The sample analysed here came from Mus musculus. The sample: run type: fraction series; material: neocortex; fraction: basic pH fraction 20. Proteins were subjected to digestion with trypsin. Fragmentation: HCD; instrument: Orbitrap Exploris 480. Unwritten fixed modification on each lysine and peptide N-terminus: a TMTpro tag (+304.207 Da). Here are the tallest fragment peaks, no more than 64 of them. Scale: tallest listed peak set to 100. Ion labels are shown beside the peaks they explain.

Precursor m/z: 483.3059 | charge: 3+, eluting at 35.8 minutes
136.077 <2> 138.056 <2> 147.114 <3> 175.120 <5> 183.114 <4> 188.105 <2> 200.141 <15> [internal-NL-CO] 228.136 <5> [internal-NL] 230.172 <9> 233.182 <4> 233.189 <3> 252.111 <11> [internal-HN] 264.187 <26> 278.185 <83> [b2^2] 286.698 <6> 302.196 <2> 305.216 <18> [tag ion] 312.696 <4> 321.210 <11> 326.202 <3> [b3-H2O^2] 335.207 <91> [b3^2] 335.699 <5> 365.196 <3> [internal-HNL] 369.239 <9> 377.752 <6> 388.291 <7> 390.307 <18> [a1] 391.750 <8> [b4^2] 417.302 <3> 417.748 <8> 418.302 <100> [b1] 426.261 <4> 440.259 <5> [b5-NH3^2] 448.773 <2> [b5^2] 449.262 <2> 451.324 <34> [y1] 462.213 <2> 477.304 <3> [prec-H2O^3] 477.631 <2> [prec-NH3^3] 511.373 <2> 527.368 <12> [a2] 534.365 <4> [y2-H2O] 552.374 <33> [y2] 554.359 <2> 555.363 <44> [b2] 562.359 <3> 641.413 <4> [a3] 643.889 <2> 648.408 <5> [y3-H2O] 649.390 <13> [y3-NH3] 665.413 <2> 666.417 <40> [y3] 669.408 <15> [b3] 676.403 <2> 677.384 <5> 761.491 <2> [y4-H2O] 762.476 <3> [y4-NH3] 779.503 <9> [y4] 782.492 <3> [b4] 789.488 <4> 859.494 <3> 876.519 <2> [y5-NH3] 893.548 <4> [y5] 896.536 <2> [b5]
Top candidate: LHNLNTK, confident
Molecular formula: C52[13C]14H112N14[15N]4O17
Calculated monoisotopic mass: 1446.8804 Da
Precursor error: +10.7 ppm
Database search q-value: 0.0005
Precursor neutral mass: 1446.896 Da